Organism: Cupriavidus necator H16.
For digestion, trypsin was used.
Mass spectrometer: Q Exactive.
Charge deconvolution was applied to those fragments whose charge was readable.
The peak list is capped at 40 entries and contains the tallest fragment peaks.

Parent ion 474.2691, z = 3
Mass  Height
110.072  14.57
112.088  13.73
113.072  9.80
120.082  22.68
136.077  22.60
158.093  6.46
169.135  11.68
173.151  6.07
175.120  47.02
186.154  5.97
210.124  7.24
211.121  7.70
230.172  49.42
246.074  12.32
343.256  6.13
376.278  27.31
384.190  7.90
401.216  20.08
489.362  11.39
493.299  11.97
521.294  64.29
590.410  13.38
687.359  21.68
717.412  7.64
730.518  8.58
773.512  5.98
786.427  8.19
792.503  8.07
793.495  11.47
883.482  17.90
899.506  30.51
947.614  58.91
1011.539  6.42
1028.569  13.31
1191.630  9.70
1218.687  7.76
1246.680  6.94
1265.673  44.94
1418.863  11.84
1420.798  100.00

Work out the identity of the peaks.
175.120 y1+ +R
401.216 y3+ +PE
1028.569 y9+
521.294 b3+ +[+229.1629]-YGA
717.412 b5+ +PV
1246.680 b9+
158.093 y1-NH3+
384.190 y3-NH3+
687.359 y5-NH3+
786.427 y6-NH3+
883.482 y7-NH3+
1011.539 y9-NH3+
493.299 a3+
1218.687 a9+
1420.798 precursor+
112.088 imm(R-NH3)
120.082 imm(F)
136.077 imm(Y)
230.172 tag ion

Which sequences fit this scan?
[+229.1629]-YGAPVFRPER (firm, 99%)

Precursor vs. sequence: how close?
theoretical_mz=474.2681; error=+2.0 ppm.

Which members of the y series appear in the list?
y1, y3 and y9.

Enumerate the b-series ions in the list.
b3, b5 and b9.